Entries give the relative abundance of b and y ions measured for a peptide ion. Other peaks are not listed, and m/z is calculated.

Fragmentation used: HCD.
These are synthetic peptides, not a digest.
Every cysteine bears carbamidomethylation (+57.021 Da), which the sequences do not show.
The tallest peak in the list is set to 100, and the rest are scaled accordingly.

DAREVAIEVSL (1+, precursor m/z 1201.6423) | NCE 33
<peaks>
219.13 <3> y2
318.20 <1> y3
343.17 <13> b3
472.22 <9> b4
571.28 <8> b5
642.32 <9> b6
755.40 <8> b7
884.45 <39> b8
983.52 <9> b9
1015.58 <5> y9
1070.55 <8> b10
1086.62 <100> y10
</peaks>

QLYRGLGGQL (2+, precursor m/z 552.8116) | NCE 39
<peaks>
132.10 <100> y1
242.15 <34> b2
260.16 <3> y2
405.21 <3> b3
423.24 <18> b8²⁺
487.26 <9> b9²⁺
561.31 <9> b4
618.34 <10> b5
700.41 <13> y7
731.42 <6> b6
788.44 <14> b7
845.46 <57> b8
863.47 <76> y8
973.52 <18> b9
976.56 <12> y9
</peaks>

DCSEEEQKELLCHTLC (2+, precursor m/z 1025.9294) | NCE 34
<peaks>
179.05 <91> y1
276.06 <100> b2
292.13 <25> y2
363.10 <37> b3
393.18 <12> y3
492.14 <29> b4
503.69 <1> b8²⁺
530.24 <61> y4
568.21 <6> b9²⁺
621.18 <30> b5
624.76 <3> b10²⁺
681.30 <3> b11²⁺
690.27 <45> y5
750.22 <25> b6
780.36 <3> y12²⁺
803.35 <22> y6
829.84 <14> b13²⁺
878.28 <15> b7
880.37 <21> b14²⁺
888.40 <5> y14²⁺
916.44 <19> y7
936.91 <5> b15²⁺
968.42 <3> y15²⁺
1006.38 <5> b8
1045.48 <15> y8
1135.42 <32> b9
1173.58 <20> y9
1248.50 <25> b10
1301.63 <8> y10
1361.59 <21> b11
1430.68 <14> y11
1521.62 <13> b12
1559.72 <9> y12
1658.68 <4> b13
1688.76 <2> y13
1775.79 <4> y14
</peaks>

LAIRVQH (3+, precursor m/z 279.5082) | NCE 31
<peaks>
156.08 <100> y1
185.13 <8> b2
270.16 <1> y4²⁺
284.14 <2> y2
326.70 <10> y5²⁺
341.22 <40> b6²⁺
362.22 <18> y6²⁺
383.20 <3> y3
539.30 <15> y4
652.39 <5> y5
</peaks>

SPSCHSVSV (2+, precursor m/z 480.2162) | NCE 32
<peaks>
118.09 <34> y1
185.09 <26> b2
205.12 <100> y2
272.12 <4> b3
285.11 <20> b5²⁺
304.19 <1> y3
328.63 <22> b6²⁺
378.16 <32> b7²⁺
421.68 <11> b8²⁺
432.15 <3> b4
436.70 <26> y8²⁺
528.28 <7> y5
569.21 <28> b5
656.25 <36> b6
688.31 <4> y6
755.31 <27> b7
775.34 <20> y7
842.35 <12> b8
872.39 <5> y8
</peaks>

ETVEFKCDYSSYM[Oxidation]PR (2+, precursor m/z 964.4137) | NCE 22
<peaks>
272.17 <25> y2
459.21 <25> b4
606.28 <25> b5
735.31 <75> y11²⁺
756.33 <25> y6
799.83 <50> y12²⁺
919.40 <50> y7
1009.43 <25> b8
1194.46 <100> y9
1322.55 <25> y10
</peaks>

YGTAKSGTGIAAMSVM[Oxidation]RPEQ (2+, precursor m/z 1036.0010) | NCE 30
<peaks>
221.09 <12> b2
322.14 <52> b3
373.17 <22> y3
393.18 <38> b4
521.27 <43> b5
529.27 <20> y4
608.30 <52> b6
665.33 <20> b7
676.31 <15> y5
766.37 <30> b8
775.38 <12> y6
823.39 <10> b9
839.92 <43> y16²⁺
849.92 <10> b17²⁺
862.41 <38> y7
875.43 <27> y17²⁺
925.96 <18> y18²⁺
936.48 <43> b10
954.47 <18> y19²⁺
962.97 <25> b19²⁺
993.45 <30> y8
1007.52 <32> b11
1064.49 <48> y9
1078.55 <12> b12
1135.52 <70> y10
1209.59 <12> b13
1248.61 <20> y11
1305.63 <48> y12
1406.68 <10> y13
1463.70 <50> y14
1550.73 <100> y15
</peaks>

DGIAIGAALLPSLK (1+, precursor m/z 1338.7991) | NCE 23
<peaks>
357.18 <2> b4
444.28 <50> y4
470.26 <3> b5
527.28 <2> b6
557.37 <20> y5
598.32 <6> b7
669.36 <24> b8
670.45 <11> y6
741.49 <9> y7
782.44 <75> b9
812.52 <4> y8
869.55 <13> y9
895.52 <100> b10
982.63 <5> y10
992.58 <2> b11
1053.67 <4> y11
1079.61 <2> b12
1192.69 <6> b13
1223.77 <29> y13
</peaks>

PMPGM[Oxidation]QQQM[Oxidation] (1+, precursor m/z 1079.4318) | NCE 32
<peaks>
166.05 <9> y1
229.10 <11> b2
294.11 <14> y2
422.17 <20> y3
530.21 <14> b5
550.23 <11> y4
658.27 <17> b6
786.33 <14> b7
851.34 <100> y7
914.39 <14> b8
982.38 <9> y8
</peaks>

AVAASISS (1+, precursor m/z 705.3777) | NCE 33
<peaks>
171.11 <43> b2
193.08 <19> y2
242.15 <100> b3
306.17 <4> y3
313.19 <30> b4
400.22 <27> b5
464.24 <3> y5
513.30 <3> b6
600.34 <4> b7
</peaks>

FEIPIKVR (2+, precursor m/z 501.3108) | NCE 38
<peaks>
175.12 <10> y1
274.19 <3> y2
277.12 <50> b2
306.71 <22> y5²⁺
363.26 <2> y6²⁺
402.28 <13> y3
515.37 <12> y4
612.42 <100> y5
725.50 <17> y6
854.55 <6> y7
</peaks>

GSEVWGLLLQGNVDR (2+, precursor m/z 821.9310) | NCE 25
<peaks>
145.06 <2> b2
175.12 <7> y1
274.10 <26> b3
290.15 <11> y2
373.17 <36> b4
389.21 <5> y3
503.26 <10> y4
559.25 <29> b5
560.28 <62> y5
616.27 <10> b6
635.85 <34> y11²⁺
685.38 <11> y12²⁺
688.34 <64> y6
729.36 <30> b7
749.90 <2> y13²⁺
801.42 <84> y7
842.44 <34> b8
914.51 <72> y8
955.52 <24> b9
1027.59 <22> y9
1083.58 <11> b10
1084.61 <100> y10
1140.60 <3> b11
1254.65 <2> b12
1270.69 <53> y11
1353.72 <3> b13
1369.76 <3> y12
</peaks>

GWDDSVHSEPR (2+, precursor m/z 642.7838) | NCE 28
<peaks>
175.12 <8> y1
244.11 <36> b2
272.17 <100> y2
313.16 <11> y5²⁺
359.14 <10> b3
362.69 <1> y6²⁺
401.21 <9> y3
406.21 <12> y7²⁺
463.72 <20> y8²⁺
474.16 <8> b4
488.25 <45> y4
521.23 <34> y9²⁺
561.19 <6> b5
614.27 <12> y10²⁺
625.31 <81> y5
660.26 <4> b6
724.37 <21> y6
797.32 <19> b7
811.41 <22> y7
884.35 <8> b8
926.43 <23> y8
1013.40 <35> b9
1041.46 <58> y9
1110.45 <1> b10
</peaks>

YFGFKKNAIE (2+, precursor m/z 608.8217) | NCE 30
<peaks>
148.06 <22> y1
261.14 <25> y2
311.14 <63> b2
368.16 <25> b3
425.25 <4> y7²⁺
443.23 <2> b7²⁺
446.22 <2> y4
453.76 <74> y8²⁺
478.75 <15> b8²⁺
515.23 <2> b4
527.29 <75> y9²⁺
535.30 <45> b9²⁺
574.32 <17> y5
702.41 <27> y6
771.42 <4> b6
849.48 <7> y7
885.46 <5> b7
906.50 <100> y8
956.50 <28> b8
1053.57 <8> y9
1069.58 <7> b9
</peaks>